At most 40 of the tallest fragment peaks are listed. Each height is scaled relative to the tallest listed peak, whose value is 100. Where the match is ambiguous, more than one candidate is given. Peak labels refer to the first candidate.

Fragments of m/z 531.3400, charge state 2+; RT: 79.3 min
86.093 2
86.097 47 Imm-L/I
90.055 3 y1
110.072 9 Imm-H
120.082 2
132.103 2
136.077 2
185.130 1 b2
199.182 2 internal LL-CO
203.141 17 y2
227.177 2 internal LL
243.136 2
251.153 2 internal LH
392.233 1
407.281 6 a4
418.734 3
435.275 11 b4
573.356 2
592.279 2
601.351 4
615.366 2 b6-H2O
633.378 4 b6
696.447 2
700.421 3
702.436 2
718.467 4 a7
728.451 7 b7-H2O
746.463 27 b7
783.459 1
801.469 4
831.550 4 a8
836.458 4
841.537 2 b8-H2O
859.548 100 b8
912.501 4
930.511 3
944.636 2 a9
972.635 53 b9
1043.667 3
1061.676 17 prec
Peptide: ALLHPTIILA
How sure: 0.99
Mods: none
Formula: C51H88N12O12
Matched intensity: 87%
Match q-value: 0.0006
Neutral mass: 1060.665 Da
Order not shown by the fragments: A1-L2, L3-H4, P5-T6
Probably mixed in: RIPSFVTEL, charge 2, m/z 531.30; its peaks: y1 132.103, b5 601.351, b6 700.421, b7 801.469, b8 930.511

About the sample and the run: The analysed material came from Homo sapiens. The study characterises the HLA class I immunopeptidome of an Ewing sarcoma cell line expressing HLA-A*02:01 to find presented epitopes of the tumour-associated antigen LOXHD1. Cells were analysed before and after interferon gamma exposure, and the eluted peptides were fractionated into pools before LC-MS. Sample conditions: run type: fraction series; strain: SK-N-MC expressing HLA-A*02:01; material: cells; health: Ewing sarcoma; treatment: untreated; extract: HLA class I peptides (bb7.2 immunoprecipitation); fraction: 10. The workflow contained no protease digestion step. Acquired on Orbitrap Fusion.